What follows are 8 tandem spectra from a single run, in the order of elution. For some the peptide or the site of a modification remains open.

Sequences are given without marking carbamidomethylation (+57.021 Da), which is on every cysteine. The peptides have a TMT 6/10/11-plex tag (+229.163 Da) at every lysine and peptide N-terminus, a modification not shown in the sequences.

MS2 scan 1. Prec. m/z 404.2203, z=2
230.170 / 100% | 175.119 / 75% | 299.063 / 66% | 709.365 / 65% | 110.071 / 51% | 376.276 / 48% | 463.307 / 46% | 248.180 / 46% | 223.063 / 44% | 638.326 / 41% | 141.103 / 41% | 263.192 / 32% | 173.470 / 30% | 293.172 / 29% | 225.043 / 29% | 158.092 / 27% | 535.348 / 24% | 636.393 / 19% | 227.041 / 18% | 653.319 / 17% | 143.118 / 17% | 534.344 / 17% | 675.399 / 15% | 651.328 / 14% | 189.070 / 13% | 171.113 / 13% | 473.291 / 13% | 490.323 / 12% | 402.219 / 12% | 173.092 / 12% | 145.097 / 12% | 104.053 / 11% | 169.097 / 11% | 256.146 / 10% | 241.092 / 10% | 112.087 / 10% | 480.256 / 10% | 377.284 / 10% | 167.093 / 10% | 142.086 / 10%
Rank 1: no peptide assigned

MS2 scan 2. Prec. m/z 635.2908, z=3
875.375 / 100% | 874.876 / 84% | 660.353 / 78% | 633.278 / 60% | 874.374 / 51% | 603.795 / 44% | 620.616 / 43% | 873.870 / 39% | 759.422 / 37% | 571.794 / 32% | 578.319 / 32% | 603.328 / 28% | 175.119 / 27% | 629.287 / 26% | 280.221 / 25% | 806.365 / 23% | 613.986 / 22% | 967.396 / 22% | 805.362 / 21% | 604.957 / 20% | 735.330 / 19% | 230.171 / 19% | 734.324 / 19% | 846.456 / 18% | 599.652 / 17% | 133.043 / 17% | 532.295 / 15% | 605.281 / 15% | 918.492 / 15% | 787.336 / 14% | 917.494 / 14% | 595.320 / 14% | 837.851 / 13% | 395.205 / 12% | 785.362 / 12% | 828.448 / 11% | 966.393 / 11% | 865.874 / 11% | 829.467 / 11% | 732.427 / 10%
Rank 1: none found

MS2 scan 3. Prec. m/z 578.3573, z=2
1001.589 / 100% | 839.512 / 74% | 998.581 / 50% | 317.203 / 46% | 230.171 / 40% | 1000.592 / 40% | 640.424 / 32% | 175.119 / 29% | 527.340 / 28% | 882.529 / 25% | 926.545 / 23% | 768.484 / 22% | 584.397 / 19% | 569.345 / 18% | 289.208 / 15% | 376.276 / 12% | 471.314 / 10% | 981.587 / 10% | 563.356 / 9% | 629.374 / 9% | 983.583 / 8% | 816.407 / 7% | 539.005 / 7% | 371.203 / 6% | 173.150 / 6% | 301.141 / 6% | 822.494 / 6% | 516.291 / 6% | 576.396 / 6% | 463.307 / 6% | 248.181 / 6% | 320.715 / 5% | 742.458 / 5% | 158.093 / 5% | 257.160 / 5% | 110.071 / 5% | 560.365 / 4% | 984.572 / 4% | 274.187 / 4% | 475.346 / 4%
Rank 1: SPLLQNVR
Confidence: confident, 99%
Ion assignments:
y1 175.119
y2 274.187
y4 516.291
y5 629.374
y6 742.458
y7 839.512
b1 317.203
b3 527.340
b4 640.424
b5 768.484
b6 882.529
b7 981.587
y1-NH3 158.093
y2-NH3 257.160
y3-NH3 371.203
a1 289.208
intact tag 230.171

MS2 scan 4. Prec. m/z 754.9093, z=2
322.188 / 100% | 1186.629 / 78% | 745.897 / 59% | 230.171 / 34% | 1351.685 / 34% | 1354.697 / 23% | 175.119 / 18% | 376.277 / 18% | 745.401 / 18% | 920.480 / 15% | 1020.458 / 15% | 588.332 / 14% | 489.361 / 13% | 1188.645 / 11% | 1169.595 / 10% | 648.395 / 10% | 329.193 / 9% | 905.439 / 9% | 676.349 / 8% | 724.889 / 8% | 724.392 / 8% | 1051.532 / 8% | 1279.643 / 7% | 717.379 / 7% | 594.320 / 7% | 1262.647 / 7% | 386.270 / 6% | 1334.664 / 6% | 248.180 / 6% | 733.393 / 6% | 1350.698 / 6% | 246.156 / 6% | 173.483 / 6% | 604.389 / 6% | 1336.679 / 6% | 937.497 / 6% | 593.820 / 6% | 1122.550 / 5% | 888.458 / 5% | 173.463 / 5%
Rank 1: NGGAGGFDDLK
Confidence: leaning, 65%
Competing matches: RSDEIAIGDFR as its M+1 isotope - doubtful, 15%
Ion assignments (top candidate):
y1 376.277
y2 489.361
y3 604.389
b8 905.439
b9 1020.458
intact tag 230.171

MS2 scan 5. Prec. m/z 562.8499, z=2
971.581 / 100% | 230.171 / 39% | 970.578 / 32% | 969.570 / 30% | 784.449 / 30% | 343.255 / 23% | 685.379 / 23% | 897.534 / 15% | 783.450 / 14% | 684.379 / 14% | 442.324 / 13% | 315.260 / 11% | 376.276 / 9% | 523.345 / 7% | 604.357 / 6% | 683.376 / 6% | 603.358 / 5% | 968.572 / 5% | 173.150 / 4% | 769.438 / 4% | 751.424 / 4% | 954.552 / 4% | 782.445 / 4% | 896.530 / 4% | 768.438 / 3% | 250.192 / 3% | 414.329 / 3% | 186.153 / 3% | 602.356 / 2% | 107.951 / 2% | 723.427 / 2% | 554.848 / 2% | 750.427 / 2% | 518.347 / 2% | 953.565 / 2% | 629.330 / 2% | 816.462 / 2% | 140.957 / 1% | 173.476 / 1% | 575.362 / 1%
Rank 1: no reliable match

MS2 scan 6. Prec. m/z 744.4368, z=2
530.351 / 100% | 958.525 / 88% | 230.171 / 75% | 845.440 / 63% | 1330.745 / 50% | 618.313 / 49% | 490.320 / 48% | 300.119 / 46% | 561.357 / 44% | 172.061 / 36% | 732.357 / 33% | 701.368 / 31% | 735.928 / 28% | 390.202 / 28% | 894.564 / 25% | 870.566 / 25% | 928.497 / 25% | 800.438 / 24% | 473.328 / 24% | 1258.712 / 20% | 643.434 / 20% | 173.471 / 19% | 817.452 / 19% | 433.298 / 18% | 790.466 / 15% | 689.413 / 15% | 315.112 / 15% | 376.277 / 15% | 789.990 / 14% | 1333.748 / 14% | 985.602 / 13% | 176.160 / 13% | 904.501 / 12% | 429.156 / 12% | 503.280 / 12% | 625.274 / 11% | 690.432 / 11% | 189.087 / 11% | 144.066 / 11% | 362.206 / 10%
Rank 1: unidentified

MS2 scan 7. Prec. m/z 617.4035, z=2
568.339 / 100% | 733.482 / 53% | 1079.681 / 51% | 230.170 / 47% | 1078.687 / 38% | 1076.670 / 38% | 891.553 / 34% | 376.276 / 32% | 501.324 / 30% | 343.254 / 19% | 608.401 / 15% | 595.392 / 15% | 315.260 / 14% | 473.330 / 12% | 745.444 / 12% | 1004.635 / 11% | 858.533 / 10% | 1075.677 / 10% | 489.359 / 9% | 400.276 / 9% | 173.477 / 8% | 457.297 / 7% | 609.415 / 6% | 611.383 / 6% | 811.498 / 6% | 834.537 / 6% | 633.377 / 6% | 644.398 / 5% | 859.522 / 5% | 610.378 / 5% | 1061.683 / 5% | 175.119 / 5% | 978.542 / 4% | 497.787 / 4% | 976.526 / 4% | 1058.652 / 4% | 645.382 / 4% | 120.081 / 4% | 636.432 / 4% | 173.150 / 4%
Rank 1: IGTPFIK
Confidence: fairly confident, 95%
Ion assignments:
y1 376.276
y2 489.359
y3 636.432
y4 733.482
y5 834.537
y6 891.553
b1 343.254
b2 400.276
b3 501.324
b5 745.444
b6 858.533
a1 315.260
a3 473.330
parent-H2O++ 608.401
imm F 120.081
intact tag 230.170

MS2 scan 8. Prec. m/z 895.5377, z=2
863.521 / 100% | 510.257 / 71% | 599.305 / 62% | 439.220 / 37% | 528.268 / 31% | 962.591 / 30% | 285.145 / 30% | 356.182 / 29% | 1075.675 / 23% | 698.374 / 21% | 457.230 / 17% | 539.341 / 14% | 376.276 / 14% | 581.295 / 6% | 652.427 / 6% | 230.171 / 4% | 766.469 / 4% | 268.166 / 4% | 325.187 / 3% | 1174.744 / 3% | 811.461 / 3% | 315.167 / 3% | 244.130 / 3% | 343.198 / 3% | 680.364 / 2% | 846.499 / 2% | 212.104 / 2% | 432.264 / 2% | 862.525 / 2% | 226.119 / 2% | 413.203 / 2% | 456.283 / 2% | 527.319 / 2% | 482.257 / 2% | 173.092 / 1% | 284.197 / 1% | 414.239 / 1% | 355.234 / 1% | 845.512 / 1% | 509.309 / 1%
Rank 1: not identified

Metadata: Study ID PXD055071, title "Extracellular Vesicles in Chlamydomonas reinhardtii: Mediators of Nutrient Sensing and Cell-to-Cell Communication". Sample origin: Chlamydomonas reinhardtii. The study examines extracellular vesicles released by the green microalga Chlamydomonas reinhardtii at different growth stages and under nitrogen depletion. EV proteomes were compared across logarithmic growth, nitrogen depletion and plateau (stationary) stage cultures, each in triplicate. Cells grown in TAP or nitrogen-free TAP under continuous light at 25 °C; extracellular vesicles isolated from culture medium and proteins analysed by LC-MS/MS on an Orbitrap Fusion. Sample conditions: material: extracellular vesicles from culture medium. Enzyme used for proteolysis: trypsin. The mass spectrometer used was Orbitrap Fusion, with HCD as the fragmentation method.